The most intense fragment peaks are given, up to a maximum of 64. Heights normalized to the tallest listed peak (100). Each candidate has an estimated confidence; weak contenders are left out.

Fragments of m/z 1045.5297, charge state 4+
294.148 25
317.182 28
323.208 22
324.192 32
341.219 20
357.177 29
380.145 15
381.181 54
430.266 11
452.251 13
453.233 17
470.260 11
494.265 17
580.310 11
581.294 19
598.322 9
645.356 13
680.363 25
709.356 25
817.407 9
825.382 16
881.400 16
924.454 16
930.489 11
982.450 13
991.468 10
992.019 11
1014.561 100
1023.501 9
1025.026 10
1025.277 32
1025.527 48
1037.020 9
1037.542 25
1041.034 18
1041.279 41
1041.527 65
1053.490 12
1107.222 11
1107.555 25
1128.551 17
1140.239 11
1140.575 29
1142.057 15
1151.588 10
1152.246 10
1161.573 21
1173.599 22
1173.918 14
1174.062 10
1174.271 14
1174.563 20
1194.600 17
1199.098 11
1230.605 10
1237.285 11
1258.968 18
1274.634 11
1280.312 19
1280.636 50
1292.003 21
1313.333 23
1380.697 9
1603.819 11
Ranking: {"QIVEQVVGARPNEAEVLSTILTRSEGGYEATGDSQISM[Oxidation]K": 0.90}
Modified residues: oxidation on M38
Formula: C176H292N50O65S
Theoretical neutral mass: 4178.0801 Da
Precursor error: +2.3 ppm
Bond coverage: 15 of 38
From protein: 70 kDa neurofilament protein (Q01241)
Precursor neutral mass: 4178.090 Da
Order not shown by the fragments: Q1-I2, G8-V16, S18-E29, G32-D33, S34-Q35, M38-K39
Fragment matches:
y(2)	294.148
y(3)	381.181
y(4)	494.265
y(6)	709.356
y(8)	881.400
y(9)	982.450
y(10)	1053.490
y(22)²⁺	1174.062
y(23)²⁺	1230.605
y(32)³⁺	1128.551
y(33)³⁺	1161.573
y(34)³⁺	1194.600
y(35)³⁺	1237.285
y(36)³⁺	1280.312
y(37)³⁺	1313.333
b(3)	341.219
b(4)	470.260
b(5)	598.322
y(3)-CH4SO	317.182
y(4)-CH4SO	430.266
y(6)-CH4SO	645.356
y(8)-CH4SO	817.407
y(22)-CH4SO²⁺	1142.057
b(3)-H2O	323.208
b(3)-NH3	324.192
b(4)-H2O	452.251
b(4)-NH3	453.233
b(5)-H2O	580.310
b(5)-NH3	581.294
b(6)-NH3	680.363
b(15)-NH3	1603.819
p-H2O⁴⁺	1041.034
p-NH3⁴⁺	1041.279
VEQ internal	357.177
p-NH3⁴⁺ 13C	1041.527
y(22)²⁺ 13C	1174.563

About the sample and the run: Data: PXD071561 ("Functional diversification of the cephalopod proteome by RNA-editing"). Sample from Doryteuthis pealeii. The peptides result from digestion with trypsin. Instrument = Orbitrap Exploris 480; fragmentation = HCD.